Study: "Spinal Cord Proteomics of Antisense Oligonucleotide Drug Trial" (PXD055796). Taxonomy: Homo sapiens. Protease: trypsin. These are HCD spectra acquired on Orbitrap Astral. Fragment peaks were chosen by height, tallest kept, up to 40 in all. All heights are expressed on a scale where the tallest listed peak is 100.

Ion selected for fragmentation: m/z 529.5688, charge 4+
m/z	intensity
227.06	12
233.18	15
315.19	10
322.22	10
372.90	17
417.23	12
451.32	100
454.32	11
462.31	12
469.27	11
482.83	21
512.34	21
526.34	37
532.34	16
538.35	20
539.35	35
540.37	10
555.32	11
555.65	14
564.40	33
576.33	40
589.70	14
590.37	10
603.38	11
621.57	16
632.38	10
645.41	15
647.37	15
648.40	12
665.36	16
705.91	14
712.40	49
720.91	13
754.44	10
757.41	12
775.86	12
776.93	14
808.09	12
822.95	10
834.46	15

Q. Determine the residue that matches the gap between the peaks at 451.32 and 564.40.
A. Difference 113.08, in line with leucine or isoleucine (L/I) (residue mass 113.08).

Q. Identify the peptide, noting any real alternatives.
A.
1. (+304.21)-K(+304.21)LGGSQEDQIK(+304.21), confident

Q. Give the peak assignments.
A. y1 451.32; b3++ 454.32; b4++ 482.83; b5++ 526.34; y2 564.40; b6++ 590.37; b8++ 712.40

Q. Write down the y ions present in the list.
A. y1 and y2.